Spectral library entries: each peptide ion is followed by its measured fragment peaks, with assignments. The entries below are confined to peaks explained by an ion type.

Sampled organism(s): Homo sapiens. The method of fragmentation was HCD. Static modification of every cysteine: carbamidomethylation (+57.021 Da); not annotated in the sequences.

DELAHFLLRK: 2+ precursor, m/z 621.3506
110.071 283 immonium H
120.081 137 immonium F
129.102 135 y(1)-H2O
130.086 50 y(1)-NH3
147.112 78 y(1)
185.128 51 LA internal
209.103 58 AH internal
217.081 112 a(2)
245.076 999 b(2)
303.212 84 y(2)
358.159 479 b(3)
407.257 692 y(6)²⁺
429.196 112 b(4)
442.775 405 y(7)²⁺
499.318 539 y(8)²⁺
529.384 441 y(4)
538.265 135 a(5)
554.833 79 y(9)-H2O²⁺
563.839 241 y(9)²⁺
566.257 302 b(5)
612.347 243 precursor-H2O²⁺
612.845 301 precursor-NH3²⁺
676.448 854 y(5)
713.325 145 b(6)
813.504 996 y(6)
884.548 547 y(7)
997.629 138 y(8)
Conf.: confident

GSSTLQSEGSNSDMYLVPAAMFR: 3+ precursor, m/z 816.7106
136.076 196 immonium Y
141.102 16 PA-CO internal
169.097 20 PA internal
175.119 30 y(1)
240.134 23 PAA internal
249.160 17 YL-CO internal
277.155 23 YL internal
315.129 22 b(4)-H2O
346.681 144 y(6)²⁺
371.174 16 PAAM internal
396.215 11 y(7)²⁺
428.213 30 b(5)-H2O
446.224 24 b(5)
453.228 14 y(3)
524.264 48 y(4)
556.269 15 b(6)-H2O
574.281 28 b(6)
595.302 68 y(5)
675.329 34 y(6)-NH3
692.354 999 y(6)
772.354 10 b(8)-H2O
791.422 208 y(7)
904.506 144 y(8)
1067.574 52 y(9)
1233.487 12 b(13)-NH3
1250.511 80 b(13)
1363.542 30 b(14)-H2O
1364.540 34 b(14)-H2O 13C
1381.554 66 b(14)
1526.606 19 b(15)-H2O
1544.620 24 b(15)
Conf.: confident

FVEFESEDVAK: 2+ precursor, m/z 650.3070
102.055 93 immonium E
120.081 797 immonium F
129.102 160 y(1)-H2O
130.086 71 y(1)-NH3
147.113 150 y(1)
201.124 50 y(2)-NH3
217.082 38 ES internal
218.150 153 y(2)
219.149 999 a(2)
229.118 70 VE internal
247.144 343 b(2)
249.124 45 EF-CO internal
259.108 50 EF-H2O internal
277.118 61 EF internal
317.219 83 y(3)
332.110 45 SED internal
376.189 88 b(3)
432.247 70 y(4)
561.287 36 y(5)
648.319 167 y(6)
759.354 43 y(7)-H2O
777.365 131 y(7)
924.431 245 y(8)
1035.457 85 y(9)-H2O
1053.474 435 y(9)
Conf.: confident